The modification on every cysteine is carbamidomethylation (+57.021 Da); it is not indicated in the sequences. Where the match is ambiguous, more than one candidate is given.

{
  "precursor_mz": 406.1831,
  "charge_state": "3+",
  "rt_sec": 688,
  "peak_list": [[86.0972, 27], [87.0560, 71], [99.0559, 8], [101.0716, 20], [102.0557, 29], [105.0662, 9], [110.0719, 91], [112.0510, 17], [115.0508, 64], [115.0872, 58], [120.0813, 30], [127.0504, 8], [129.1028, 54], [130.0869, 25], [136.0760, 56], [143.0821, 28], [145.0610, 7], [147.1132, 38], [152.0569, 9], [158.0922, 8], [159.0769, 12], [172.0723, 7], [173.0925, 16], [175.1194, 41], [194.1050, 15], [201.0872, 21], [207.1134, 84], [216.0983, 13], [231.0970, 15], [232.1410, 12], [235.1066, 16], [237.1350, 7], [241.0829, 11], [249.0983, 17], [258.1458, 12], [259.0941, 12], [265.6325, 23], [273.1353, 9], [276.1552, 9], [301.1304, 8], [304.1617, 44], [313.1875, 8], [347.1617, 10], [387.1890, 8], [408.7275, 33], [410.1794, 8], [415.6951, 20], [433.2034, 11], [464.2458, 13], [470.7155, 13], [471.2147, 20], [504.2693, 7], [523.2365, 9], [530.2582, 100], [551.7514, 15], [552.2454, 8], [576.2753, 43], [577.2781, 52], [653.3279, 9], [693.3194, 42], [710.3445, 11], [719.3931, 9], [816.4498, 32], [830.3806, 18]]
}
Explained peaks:
175.1194,y1
304.1617,y2
433.2034,y3
530.2582,y4
265.6325,y4^2+
693.3194,y5
347.1617,y5^2+
830.3806,y6
415.6951,y6^2+
523.2365,y8^2+
551.7514,y9^2+
115.0508,b2
172.0723,b3
158.0922,y1-17
470.7155,y7-18^2+
471.2147,y7-17^2+
87.0560,a2
127.0504,GS-18 internal
145.0610,GS internal
216.0983,SQ internal
231.0970,EE-28 internal
241.0829,EE-18 internal
259.0941,EE internal
273.1353,HY-28 internal
301.1304,HY internal
410.1794,GSQH internal
101.0716,imm(Q)
102.0557,imm(E)
110.0719,imm(H)
136.0760,imm(Y)
Best hit: GGGSQHYPEER, probability 99%
PTMs: none; Calculated monoisotopic mass: 1215.5269 Da; Intensity explained: 52%; Bonds covered: 8 of 10; Neutral mass: 1215.527 Da

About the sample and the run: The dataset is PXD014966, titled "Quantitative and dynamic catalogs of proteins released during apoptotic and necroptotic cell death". The sample was prepared from Homo sapiens. Sample details: time: 1 h; method: label-free. Digestion enzyme: trypsin. Fragmentation type: HCD.